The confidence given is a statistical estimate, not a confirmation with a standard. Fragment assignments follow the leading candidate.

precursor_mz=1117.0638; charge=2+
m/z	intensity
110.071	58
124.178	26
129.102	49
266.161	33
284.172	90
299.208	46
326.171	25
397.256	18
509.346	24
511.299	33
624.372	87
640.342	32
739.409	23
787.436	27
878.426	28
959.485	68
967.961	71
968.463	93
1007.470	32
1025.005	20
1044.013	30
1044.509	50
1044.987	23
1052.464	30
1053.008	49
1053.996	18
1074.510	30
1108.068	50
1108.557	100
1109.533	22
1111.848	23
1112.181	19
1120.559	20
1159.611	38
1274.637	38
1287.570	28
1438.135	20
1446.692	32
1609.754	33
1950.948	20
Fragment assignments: 110.07 (H immonium), 129.10 (y1-H2O), 266.16 (y2-H2O), 284.17 (y2), 299.21 (b3), 326.17 (internal PLD), 397.26 (y3), 509.35 (b5), 511.30 (y4), 624.37 (b6), 640.34 (y5), 739.41 (y6), 787.44 (b7), 959.49 (b9), 967.96 (y17^2+), 968.46 (y17^2+ iso1), 1044.01 (b19^2+), 1044.51 (y19-NH3^2+), 1053.01 (y19^2+), 1074.51 (b10), 1108.56 (prec-NH3^2+), 1159.61 (y10), 1274.64 (b12), 1446.69 (y13), 1609.75 (y14)
Sequence: KGLPLDYGDDSLGYVENIHK
Assignment confidence: 0.99
Next best: none found
Formula: C100H153N25O33
Precursor error: +3.0 ppm
Intensity explained: 76%
Neutral mass: 2232.113 Da
Residues the ladder does not order: G2-L3, P4-L5, G8-D9, S11-L12, G13-Y14

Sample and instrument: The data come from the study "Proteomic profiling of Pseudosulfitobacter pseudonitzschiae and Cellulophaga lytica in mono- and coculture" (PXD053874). Organisms in this study: Cellulophaga lytica and Pseudosulfitobacter pseudonitzschiae. Sample details: material: cells from agar colonies; medium: RMAR agar (1.2% agar). enzyme=trypsin. MS/MS on Orbitrap Exploris 480, fragmentation by HCD.